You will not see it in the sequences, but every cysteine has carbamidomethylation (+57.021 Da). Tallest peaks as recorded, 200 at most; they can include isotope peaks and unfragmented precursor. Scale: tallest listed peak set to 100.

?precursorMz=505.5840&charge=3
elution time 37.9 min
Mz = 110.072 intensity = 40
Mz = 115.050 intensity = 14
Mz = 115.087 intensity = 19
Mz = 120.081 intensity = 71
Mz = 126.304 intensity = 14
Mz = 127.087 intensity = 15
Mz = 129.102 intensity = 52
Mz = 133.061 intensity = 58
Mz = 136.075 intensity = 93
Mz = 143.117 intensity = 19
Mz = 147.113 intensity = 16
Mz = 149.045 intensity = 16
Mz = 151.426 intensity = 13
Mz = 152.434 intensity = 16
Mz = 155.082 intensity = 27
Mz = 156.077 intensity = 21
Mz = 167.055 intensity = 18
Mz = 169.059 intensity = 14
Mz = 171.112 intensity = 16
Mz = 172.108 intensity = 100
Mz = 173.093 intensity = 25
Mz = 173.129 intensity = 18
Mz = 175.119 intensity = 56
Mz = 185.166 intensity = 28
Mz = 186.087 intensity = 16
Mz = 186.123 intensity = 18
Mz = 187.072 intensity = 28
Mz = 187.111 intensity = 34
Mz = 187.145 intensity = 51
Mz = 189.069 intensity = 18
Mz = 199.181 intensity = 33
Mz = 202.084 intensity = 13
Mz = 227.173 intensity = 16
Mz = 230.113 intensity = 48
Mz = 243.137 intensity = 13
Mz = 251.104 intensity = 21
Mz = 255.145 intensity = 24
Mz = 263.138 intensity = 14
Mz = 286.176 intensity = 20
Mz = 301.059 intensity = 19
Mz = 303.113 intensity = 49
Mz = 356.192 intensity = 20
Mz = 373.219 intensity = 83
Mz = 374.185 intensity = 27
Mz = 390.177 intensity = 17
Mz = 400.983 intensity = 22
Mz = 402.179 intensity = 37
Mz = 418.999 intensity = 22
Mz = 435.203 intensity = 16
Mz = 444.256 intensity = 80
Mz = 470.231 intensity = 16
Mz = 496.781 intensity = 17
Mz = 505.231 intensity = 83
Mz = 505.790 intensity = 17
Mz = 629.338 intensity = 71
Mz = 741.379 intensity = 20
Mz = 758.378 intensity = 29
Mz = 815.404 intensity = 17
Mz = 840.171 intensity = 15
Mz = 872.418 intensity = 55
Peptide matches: {"MGNVLQGGEGQAPTR": "99%"}
PTMs: none | Monoisotopic mass: 1513.7307 Da | Precursor mass error: -0.4 ppm | From protein: Acetyl-CoA acetyltransferase, mitochondrial (ACAT1, P24752) | Precursor neutral mass: 1513.730 Da
Ion assignments: [(175.119, "y1"), (187.111, "y3++"), (189.069, "b2"), (303.113, "b3"), (356.192, "y3-NH3"), (373.219, "y3"), (374.185, "a4"), (402.179, "b4"), (444.256, "y4"), (629.338, "y6"), (758.378, "y7"), (815.404, "y8"), (872.418, "y9")]

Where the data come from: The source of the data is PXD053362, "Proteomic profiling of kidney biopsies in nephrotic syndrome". Sample organism: Homo sapiens. Protease for the digest: trypsin. Instrument = Orbitrap Exploris 480; fragmentation = HCD.